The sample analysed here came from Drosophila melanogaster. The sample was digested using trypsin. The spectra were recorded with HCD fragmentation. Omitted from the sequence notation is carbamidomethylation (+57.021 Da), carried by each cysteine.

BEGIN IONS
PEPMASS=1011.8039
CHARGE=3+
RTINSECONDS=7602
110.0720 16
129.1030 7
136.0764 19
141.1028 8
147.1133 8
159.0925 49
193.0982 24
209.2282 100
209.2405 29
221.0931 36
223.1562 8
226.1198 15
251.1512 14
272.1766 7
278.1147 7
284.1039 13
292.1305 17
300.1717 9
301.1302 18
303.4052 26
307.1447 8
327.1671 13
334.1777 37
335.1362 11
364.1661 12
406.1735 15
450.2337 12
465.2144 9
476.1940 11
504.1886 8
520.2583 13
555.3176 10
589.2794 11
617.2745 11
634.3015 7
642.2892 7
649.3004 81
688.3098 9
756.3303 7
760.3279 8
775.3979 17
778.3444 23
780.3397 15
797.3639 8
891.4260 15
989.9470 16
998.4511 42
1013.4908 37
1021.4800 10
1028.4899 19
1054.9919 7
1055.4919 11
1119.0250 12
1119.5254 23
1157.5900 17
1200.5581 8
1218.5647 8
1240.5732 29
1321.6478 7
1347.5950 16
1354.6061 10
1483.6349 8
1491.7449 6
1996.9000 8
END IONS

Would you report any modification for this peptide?
None to report.

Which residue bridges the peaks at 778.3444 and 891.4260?
Delta = 113.0816; match: leucine or isoleucine (L/I) (residue mass 113.0841).

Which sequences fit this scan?
- GYIWNYGALPQTWENPDHIEPSTGCK	near certain, 99%

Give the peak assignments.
{"649.3004": "y6", "159.0925": "Imm-W", "998.4511": "y17^2+", "334.1777": "b3", "221.0931": "b2", "1240.5732": "y11", "193.0982": "a2", "778.3444": "y7", "1119.5254": "b19-18^2+", "1028.4899": "y9", "136.0764": "Imm-Y", "301.1302": "internal-WN", "292.1305": "internal-YGA", "989.9470": "y17-17^2+", "110.0720": "Imm-H", "891.4260": "y8", "780.3397": "b6-17", "406.1735": "internal-NYGA", "226.1198": "internal-PQ", "251.1512": "internal-HI", "520.2583": "b4", "327.1671": "internal-PQT", "1119.0250": "y20^2+", "364.1661": "y3", "1055.4919": "y18^2+ 13C", "617.2745": "b5-17", "335.1362": "internal-NYG", "1021.4800": "b9-17", "1354.6061": "y12", "300.1717": "internal-IW", "465.2144": "y4", "760.3279": "y7-18", "1200.5581": "y21^2+", "223.1562": "internal-HI-28", "307.1447": "y2", "147.1133": "y1", "797.3639": "b6", "129.1030": "y1-18", "634.3015": "b5", "278.1147": "internal-NY", "1054.9919": "y18^2+", "642.2892": "internal-PQTWE", "756.3303": "internal-PQTWEN", "272.1766": "internal-IW-28"}

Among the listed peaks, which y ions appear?
y1, y2, y3, y4, y6, y7, y8, y9, y11, y12, y17, y18, y20 and y21.

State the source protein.
Inorganic pyrophosphatase (Nurf-38, O77460), residues 139 to 164 (other genes whose proteins hold it: 2).

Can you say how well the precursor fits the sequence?
theoretical_mz=1011.7994; error=+4.5 ppm.

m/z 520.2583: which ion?
At m/z 520.2583: b4, corresponding to the first 4 residues (GYIW), charge 1+.